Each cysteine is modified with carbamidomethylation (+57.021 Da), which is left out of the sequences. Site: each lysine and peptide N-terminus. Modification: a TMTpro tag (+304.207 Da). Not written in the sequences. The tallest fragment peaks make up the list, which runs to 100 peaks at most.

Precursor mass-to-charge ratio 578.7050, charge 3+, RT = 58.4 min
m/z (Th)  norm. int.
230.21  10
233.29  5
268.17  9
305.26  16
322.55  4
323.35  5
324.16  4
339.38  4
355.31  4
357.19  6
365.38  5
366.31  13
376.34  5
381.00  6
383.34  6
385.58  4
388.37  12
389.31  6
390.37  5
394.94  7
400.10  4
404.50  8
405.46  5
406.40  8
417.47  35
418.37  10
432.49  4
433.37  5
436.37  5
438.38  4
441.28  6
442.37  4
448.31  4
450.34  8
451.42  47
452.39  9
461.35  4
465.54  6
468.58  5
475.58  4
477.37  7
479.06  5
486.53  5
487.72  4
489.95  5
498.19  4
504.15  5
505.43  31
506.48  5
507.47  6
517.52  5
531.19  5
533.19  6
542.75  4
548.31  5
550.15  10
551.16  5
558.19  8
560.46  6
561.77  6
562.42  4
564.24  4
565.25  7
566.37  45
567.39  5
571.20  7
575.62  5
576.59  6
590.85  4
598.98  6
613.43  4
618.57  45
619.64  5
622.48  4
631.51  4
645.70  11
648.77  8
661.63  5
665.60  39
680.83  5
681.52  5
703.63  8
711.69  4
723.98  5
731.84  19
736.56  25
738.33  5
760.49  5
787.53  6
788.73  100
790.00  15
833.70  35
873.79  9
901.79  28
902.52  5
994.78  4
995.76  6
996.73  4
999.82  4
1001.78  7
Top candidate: TVILGLPAVDK
Estimated probability: 99%
Modified residues: only the fixed ones
Calculated mass: 1733.0948 Da
Mass error: -0.9 ppm
Matched intensity: 49%
Protein match: Pecanex-like protein 4 (Pcnx4, Q3UVY5)
Organism: Mus musculus
Precursor neutral mass: 1733.093 Da
Residues whose order the peaks leave open: L4-G5
Annotation:
406.40	b1
417.47	y5 2+
451.42	y1
452.39	y1 13C
505.43	b2
506.48	b2 13C
550.15	y8-H2O 2+
566.37	y2
567.39	y2 13C
618.57	b3
619.64	b3 13C
665.60	y3
736.56	y4
788.73	b5
833.70	y5
873.79	a6
901.79	b6

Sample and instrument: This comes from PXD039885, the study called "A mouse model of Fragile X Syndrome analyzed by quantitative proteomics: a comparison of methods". The origin of the sample is Mus musculus. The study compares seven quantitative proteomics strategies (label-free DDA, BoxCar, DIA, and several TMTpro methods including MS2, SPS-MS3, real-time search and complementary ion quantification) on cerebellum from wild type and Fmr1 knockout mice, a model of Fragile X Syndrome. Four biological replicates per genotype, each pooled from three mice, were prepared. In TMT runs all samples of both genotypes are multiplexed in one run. Cryopulverized cerebellum lysed by sonication, DTT/CAA, SP3 cleanup and on-bead Trypsin/LysC digestion; TMTpro labeling and high pH reverse phase fractionation; EASY-nLC 1200, 50 cm EASY-Spray column, Orbitrap Eclipse with MS2, SPS-MS3 or RTS-MS3 acquisition. Sample details: material: cerebellum; tmt mix: wild type and Fmr1 knockout. Protease for the digest: trypsin. Instrument used: Orbitrap Eclipse. Fragmentation used: HCD. Fragments were measured at unit resolution, so match them within 0.5 m/z.